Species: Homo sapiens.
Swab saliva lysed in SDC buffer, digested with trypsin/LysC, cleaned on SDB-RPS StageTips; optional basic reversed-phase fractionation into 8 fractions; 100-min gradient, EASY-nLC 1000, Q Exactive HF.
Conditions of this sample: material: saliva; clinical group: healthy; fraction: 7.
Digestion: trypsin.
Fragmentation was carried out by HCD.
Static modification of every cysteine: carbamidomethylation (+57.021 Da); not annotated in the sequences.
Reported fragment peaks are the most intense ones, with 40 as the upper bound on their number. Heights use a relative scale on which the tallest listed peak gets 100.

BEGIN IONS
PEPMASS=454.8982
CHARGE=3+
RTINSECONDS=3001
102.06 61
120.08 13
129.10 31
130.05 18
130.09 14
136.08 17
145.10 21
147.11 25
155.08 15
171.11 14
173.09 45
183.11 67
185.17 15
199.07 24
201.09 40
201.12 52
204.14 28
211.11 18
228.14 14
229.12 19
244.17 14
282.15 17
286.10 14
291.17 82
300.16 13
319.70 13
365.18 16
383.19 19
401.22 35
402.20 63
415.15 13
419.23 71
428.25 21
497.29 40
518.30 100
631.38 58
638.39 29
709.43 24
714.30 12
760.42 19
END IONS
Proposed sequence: EVATN(+0.98)SELVQSGK (prob. 99%)
PTMs: deamidation on N5; Formula: C56H95N15O24; Error: +3.9 ppm; Backbone bonds with an ion: 9 of 12; Order taken from the database: E1-V2, T4-S6
Fragment assignments:
* 102.06 = a1
* 129.10 = y1-H2O
* 130.09 = y1-NH3
* 145.10 = internal AT-CO
* 147.11 = y1
* 155.08 = internal AT-H2O
* 171.11 = internal VA
* 173.09 = internal AT
* 201.12 = a2
* 204.14 = y2
* 211.11 = b2-H2O
* 228.14 = internal VQ
* 229.12 = b2
* 282.15 = b3-H2O
* 291.17 = y3
* 300.16 = b3
* 383.19 = b4-H2O
* 401.22 = y4-H2O
* 402.20 = y4-NH3
* 419.23 = y4
* 428.25 = internal LVQS
* 518.30 = y5
* 631.38 = y6
* 714.30 = b7-H2O
* 760.42 = y7